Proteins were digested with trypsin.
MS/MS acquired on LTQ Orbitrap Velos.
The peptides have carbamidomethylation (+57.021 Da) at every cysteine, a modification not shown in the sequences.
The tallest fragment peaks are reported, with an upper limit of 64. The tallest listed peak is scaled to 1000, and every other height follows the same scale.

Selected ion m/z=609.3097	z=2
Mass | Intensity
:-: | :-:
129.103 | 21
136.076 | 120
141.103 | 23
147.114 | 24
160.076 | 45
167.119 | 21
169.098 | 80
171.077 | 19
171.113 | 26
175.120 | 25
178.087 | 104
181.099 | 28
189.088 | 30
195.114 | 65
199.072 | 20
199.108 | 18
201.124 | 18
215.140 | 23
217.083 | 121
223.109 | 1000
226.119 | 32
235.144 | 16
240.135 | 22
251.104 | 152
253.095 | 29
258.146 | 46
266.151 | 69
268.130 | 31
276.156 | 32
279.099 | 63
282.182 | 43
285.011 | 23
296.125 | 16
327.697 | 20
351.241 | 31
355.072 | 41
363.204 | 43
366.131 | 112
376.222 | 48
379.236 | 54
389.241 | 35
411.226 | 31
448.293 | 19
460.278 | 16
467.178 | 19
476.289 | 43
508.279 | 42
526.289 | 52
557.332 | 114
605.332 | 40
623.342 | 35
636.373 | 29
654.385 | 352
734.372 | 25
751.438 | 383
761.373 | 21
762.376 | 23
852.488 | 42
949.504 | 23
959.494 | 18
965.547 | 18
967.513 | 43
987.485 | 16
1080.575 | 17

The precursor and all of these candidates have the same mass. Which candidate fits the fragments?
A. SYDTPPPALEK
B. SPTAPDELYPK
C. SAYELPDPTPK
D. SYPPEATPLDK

Which one? A, SYDTPPPALEK. Matching b and y ions: 14 for A, 1 for B, 1 for C and 3 for D.

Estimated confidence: high, 99%
Ion assignments: 129.103 [y1-H2O], 136.076 [imm. Y], 141.103 [PA-CO internal], 147.114 [y1], 167.119 [PP-CO internal], 169.098 [PA internal], 171.113 [TP-CO internal], 181.099 [TP-H2O internal], 189.088 [DT-CO internal], 195.114 [PP internal], 199.072 [DT-H2O internal], 199.108 [TP internal], 217.083 [DT internal], 223.109 [a2], 251.104 [b2], 258.146 [y2-H2O], 266.151 [PPA internal], 276.156 [y2], 279.099 [YD internal], 282.182 [PAL internal], 327.697 [y6++], 363.204 [PPPA internal], 366.131 [b3], 376.222 [y7++], 379.236 [PPAL internal], 389.241 [y3], 411.226 [PALE internal], 460.278 [y4], 467.178 [b4], 476.289 [PPPAL internal], 508.279 [PPALE internal], 557.332 [y5], 605.332 [PPPALE internal], 636.373 [y6-H2O], 654.385 [y6], 751.438 [y7], 852.488 [y8], 949.504 [y9-H2O], 967.513 [y9]